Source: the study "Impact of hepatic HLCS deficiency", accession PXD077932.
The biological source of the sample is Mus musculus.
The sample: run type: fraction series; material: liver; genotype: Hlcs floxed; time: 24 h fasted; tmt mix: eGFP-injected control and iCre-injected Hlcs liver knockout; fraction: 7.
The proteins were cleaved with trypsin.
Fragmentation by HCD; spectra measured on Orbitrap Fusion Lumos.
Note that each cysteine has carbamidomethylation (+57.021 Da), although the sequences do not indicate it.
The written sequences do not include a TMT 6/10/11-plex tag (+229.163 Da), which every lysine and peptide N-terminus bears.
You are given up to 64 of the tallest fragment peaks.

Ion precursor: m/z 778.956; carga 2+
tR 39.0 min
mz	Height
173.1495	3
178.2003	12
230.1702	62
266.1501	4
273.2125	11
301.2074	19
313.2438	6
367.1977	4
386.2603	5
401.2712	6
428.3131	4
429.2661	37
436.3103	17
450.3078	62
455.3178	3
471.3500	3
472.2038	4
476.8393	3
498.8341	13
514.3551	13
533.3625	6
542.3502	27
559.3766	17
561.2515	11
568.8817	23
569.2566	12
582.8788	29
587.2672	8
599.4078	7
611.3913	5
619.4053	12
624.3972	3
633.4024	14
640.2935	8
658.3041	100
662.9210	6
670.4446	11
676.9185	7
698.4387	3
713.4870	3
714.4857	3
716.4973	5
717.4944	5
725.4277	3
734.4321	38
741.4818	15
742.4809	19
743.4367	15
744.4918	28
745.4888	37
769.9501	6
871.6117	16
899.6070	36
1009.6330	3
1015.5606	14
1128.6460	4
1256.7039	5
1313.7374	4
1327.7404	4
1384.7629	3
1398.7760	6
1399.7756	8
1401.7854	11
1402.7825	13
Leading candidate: AQLKPPATSDA (confident)
Chemical formula: C63[13C]8H119N15[15N]2O21 | Cleavages seen: 9 of 10 | Source protein: Integrin alpha-5 (Itga5, P11688) | Residues the ladder does not order: P6-A7
Peak annotations:
y(7)+ 658.3041
cleaved tag 230.1702
b(10)++ 734.4321
b(2)+ 429.2661
b(4)+ 899.6070
b(7)++ 582.8788
b(3)+ 542.3502
b(1)+ 301.2074
a(4)+ 871.6117
y(8)+ 1015.5606
b(8)++ 633.4024
a(3)+ 514.3551
b(5)++ 498.8341
PPATSD internal 569.2566
a(1)+ 273.2125
y(6)+ 561.2515
y(7)-H2O+ 640.2935
QLK internal 599.4078
b(9)++ 676.9185
a(2)+ 401.2712
precursor-H2O++ 769.9501
y(10)+ 1256.7039
PPA internal 266.1501
y(9)+ 1128.6460
PPAT internal 367.1977
PATSD internal 472.2038
b(10)-H2O++ 725.4277
KP internal 455.3178
b(8)-H2O++ 624.3972
LK internal 471.3500